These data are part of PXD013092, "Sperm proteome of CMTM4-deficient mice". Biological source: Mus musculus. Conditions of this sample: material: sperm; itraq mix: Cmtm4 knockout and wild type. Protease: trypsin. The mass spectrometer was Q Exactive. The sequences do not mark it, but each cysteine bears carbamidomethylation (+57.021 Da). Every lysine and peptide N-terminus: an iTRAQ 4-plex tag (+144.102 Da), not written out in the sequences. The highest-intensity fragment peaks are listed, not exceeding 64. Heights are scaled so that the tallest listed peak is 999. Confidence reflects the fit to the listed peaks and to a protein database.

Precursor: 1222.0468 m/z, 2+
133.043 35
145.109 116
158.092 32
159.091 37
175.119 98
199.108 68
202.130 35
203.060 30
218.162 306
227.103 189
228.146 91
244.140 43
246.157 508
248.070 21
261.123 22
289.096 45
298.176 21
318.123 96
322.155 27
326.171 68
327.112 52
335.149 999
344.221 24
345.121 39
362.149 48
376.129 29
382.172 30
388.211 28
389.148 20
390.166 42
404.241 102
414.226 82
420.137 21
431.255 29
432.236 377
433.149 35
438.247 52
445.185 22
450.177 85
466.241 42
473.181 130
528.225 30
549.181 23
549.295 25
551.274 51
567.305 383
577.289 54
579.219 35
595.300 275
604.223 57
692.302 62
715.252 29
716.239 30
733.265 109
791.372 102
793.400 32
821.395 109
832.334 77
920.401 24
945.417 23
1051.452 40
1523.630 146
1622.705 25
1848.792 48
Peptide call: TWYPEVPSCQMEVLEDCR
Reliability: 99%
PTMs: only the fixed ones
Calculated mass: 2442.0776 Da
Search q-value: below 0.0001
Protein's organism: Mus musculus
Observed mass: 2442.079 Da
Residues whose order the peaks leave open: P4-E5, P7-Q10, M11-E12
Annotated peaks: 133.043 [immonium C(cam)]; 145.109 [cleaved tag]; 158.092 [y1-17]; 159.091 [immonium W]; 175.119 [y1]; 199.108 [internal PE-28]; 218.162 [a1]; 227.103 [internal PE]; 246.157 [b1]; 248.070 [internal SC]; 261.123 [internal YP]; 289.096 [internal CQ]; 318.123 [y2-17]; 326.171 [internal PEV]; 327.112 [internal PSC-18]; 335.149 [y2]; 345.121 [internal PSC]; 376.129 [internal SCQ]; 389.148 [internal QME]; 390.166 [internal YPE]; 404.241 [a2]; 414.226 [b2-18]; 420.137 [internal CQM]; 432.236 [b2]; 433.149 [y3-17]; 450.177 [y3]; 473.181 [internal PSCQ]; 549.181 [internal CQME]; 567.305 [a3]; 577.289 [b3-18]; 579.219 [y4]; 595.300 [b3]; 604.223 [internal PSCQM]; 692.302 [y5]; 733.265 [internal PSCQME]; 791.372 [y6]; 793.400 [a5]; 821.395 [b5]; 1051.452 [y8]; 1523.630 [y12]; 1622.705 [y13]; 1848.792 [y15]